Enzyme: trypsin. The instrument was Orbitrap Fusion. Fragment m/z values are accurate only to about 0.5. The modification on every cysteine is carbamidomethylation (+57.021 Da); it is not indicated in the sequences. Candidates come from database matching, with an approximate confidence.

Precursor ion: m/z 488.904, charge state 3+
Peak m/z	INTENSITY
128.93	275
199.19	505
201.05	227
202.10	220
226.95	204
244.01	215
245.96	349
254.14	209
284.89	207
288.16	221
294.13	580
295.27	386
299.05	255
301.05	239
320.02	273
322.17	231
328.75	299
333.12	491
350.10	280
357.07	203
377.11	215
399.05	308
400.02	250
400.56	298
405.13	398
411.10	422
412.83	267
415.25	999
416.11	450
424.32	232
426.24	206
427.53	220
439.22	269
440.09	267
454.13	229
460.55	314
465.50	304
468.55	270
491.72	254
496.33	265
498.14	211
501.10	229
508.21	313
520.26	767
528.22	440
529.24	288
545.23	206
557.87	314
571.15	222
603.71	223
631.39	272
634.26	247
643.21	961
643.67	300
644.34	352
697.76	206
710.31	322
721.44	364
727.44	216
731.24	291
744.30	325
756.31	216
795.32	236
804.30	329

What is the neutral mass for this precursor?
Using (m/z − 1.00728) × 3, the mass is 1463.690 Da.

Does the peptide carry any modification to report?
No, none.

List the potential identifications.
1. REELDTSNPEFK [0.99]

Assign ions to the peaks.
294.13 y2
322.17 b5^2
415.25 b3
520.26 y4
528.22 b4
634.26 y5
643.21 b5
721.44 y6
744.30 b6